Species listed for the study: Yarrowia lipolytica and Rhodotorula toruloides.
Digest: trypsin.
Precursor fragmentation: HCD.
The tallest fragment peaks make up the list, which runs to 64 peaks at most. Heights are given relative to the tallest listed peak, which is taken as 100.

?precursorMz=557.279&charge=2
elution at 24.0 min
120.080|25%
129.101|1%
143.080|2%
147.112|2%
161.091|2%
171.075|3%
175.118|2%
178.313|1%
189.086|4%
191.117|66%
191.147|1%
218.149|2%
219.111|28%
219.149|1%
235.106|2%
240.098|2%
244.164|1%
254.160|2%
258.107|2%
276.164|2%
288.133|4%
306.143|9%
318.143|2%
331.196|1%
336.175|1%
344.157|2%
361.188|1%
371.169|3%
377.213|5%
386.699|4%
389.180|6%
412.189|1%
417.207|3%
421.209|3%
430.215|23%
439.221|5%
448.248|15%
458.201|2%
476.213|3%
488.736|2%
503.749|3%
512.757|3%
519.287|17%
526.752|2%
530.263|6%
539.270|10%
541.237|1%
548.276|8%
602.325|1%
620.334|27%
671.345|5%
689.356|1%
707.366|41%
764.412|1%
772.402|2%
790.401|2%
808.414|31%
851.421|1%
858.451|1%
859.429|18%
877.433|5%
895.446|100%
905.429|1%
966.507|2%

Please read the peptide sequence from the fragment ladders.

Precursor neutral mass is 1112.543 Da (m/z 557.279, charge state 2+).

y series, reading in from the C-terminus, initial value water plus a proton (19.018):
y1 175.118: +156.100 = R
y2 276.164: +101.046 = T
y3 377.213: +101.049 = T
y4 448.248: +71.035 = A
y5 519.287: +71.039 = A
y6 620.334: +101.047 = T
y7 707.366: +87.032 = S
y8 808.414: +101.048 = T
y9 895.446: +87.032 = S
Last y ion to MH+: 218.10 = perhaps A + F (order unknown)

From a start of one proton (1.007), the b ions read from the N-terminal end:
b2 219.111: +218.104 = perhaps A + F (order unknown)
b3 306.143: +87.032 = S

The steps fix <218.104>STSTAATTR, where a mass stands for residues that they leave open.

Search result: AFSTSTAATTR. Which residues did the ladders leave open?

Gap 218.104 -> AF (218.106)
Total: 1112.546 Da calculated, 1112.543 Da from the precursor.

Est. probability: 99%
Ions assigned:
* 895.446 = y9+
* 191.117 = a2+
* 707.366 = y7+
* 808.414 = y8+
* 219.111 = b2+
* 620.334 = y6+
* 120.080 = Imm-F
* 519.287 = y5+
* 448.248 = y4+
* 306.143 = b3+
* 548.276 = parent-H2O++
* 389.180 = b4-H2O+
* 377.213 = y3+
* 877.433 = y9-H2O+
* 439.221 = y9-H2O++
* 288.133 = b3-H2O+
* 189.086 = int ST
* 171.075 = int ST-H2O
* 512.757 = y10-H2O++
* 476.213 = b5-H2O+
* 175.118 = y1+
* 276.164 = y2+
* 161.091 = int ST-CO
* 235.106 = int FS
* 790.401 = y8-H2O+
* 143.080 = int AA
* 689.356 = y7-H2O+
* 602.325 = y6-H2O+